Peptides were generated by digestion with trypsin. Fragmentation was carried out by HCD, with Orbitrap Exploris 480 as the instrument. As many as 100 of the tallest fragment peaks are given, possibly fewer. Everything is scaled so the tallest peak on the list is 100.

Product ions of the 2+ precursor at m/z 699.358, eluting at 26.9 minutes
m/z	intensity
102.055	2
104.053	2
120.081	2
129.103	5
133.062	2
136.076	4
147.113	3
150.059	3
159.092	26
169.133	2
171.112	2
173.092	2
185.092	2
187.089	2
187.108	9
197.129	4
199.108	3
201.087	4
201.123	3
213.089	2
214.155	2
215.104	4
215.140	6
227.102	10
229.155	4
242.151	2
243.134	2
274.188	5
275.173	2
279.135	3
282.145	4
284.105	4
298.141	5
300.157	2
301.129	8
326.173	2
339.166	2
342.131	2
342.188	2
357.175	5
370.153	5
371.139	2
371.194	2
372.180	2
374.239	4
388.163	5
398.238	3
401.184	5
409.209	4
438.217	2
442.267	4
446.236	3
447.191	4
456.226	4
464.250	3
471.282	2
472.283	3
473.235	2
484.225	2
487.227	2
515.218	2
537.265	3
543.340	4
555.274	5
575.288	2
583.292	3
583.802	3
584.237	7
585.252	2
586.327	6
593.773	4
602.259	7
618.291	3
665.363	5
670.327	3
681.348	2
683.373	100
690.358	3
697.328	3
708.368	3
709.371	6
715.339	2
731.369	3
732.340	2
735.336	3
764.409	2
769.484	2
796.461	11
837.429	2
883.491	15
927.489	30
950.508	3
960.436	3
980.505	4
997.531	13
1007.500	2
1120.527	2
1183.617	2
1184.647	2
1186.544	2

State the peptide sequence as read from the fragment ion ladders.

The precursor is at m/z 699.358, its charge is 2+, and its neutral mass is 1396.701 Da.

From the C-terminus, the y series, with water plus one proton (19.018) as its origin:
y1 147.113: +128.095 = K
y2 275.173: +128.060 = Q
y3 374.239: +99.066 = V
y5 586.327: +212.088 = maybe D + P; order not shown
y6 683.373: +97.046 = P
y7 796.461: +113.088 = L/I
y8 883.491: +87.030 = S
y9 997.531: +114.040 = N
y10 1183.617: +186.086 = W
From the last y ion up to MH+: 214.09 = maybe D + V; order not shown

The b-ion series, read from the N-terminus, with a start of 1.007 (one proton):
b2 215.104: +214.097 = maybe D + V; order not shown
b3 401.184: +186.080 = W
b4 515.218: +114.034 = N
b5 602.259: +87.041 = S
b6 715.339: +113.080 = L/I

Partial sequence: [214.097]WNSLP[212.088]VQK. Read L as L or I.

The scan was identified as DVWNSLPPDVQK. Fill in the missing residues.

DV weighs 214.095, for the gap of 214.097.
PD weighs 212.080, for the gap of 212.088.
The whole peptide comes to 1396.699 Da, against 1396.701 measured.

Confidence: confident, 99%
Identified fragments: 129.10 = y1-H2O | 147.11 = y1 | 159.09 = imm(W) | 185.09 = int. PD-CO | 187.11 = a2 | 201.12 = int. SL | 213.09 = int. PD | 215.10 = b2 | 275.17 = y2 | 301.13 = int. WN | 342.19 = y6(2+) | 370.15 = int. WNS-H2O | 374.24 = y3 | 388.16 = int. WNS | 401.18 = b3 | 409.21 = int. PPDV | 515.22 = b4 | 537.27 = int. PPDVQ | 583.80 = y10-NH3(2+) | 586.33 = y5 | 602.26 = b5 | 665.36 = y6-H2O | 683.37 = y6 | 690.36 = parent-H2O(2+) | 697.33 = b6-H2O | 715.34 = b6 | 796.46 = y7 | 883.49 = y8 | 980.51 = y9-NH3 | 997.53 = y9 | 1183.62 = y10